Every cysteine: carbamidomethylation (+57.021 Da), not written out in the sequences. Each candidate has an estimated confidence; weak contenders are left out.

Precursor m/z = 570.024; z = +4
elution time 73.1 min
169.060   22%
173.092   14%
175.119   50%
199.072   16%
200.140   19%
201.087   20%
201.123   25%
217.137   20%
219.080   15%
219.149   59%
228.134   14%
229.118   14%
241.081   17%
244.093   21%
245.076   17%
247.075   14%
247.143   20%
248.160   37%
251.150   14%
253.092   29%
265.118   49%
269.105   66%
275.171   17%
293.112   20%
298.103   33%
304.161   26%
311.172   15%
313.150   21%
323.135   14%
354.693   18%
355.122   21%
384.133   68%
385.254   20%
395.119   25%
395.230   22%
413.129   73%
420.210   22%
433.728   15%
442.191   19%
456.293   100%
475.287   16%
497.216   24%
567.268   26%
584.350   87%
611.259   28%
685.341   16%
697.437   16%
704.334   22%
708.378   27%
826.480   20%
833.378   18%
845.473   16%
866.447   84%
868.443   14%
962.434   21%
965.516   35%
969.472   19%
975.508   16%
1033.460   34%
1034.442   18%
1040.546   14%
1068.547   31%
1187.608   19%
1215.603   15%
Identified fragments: 175.119 y1 +R, 385.254 y3 +PI, 456.293 y4 +A, 708.378 y6 +HD, 354.693 y6++, 866.447 y8 +GT, 433.728 y8++, 965.516 y9 +V, 269.105 b2 +MH, 384.133 b3 +D, 497.216 b4 +L, 611.259 b5 +N
Possible identities:
1. MHDLNTDQENLVGTHDAPIR with an M+1 precursor: strong, 90%
Modifications: none
Formula: C94H150N30O34S
Calculated monoisotopic mass: 2275.0651 Da
Matched intensity: 30%
Bond coverage: 10 of 19
Protein: Mitotic checkpoint protein BUB3 (BUB3, O43684)
Residues: 81-100
Measured neutral mass: 2276.067 Da (M+1 peak)

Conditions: Source species: Homo sapiens. The sample: material: colon mucosa biopsy; clinical group: rheumatoid arthritis, gastrointestinal healthy; method: label-free LC-MS/MS, Q Exactive Plus, positive DDA. Proteins were cut into peptides with trypsin. The data were collected using HCD fragmentation.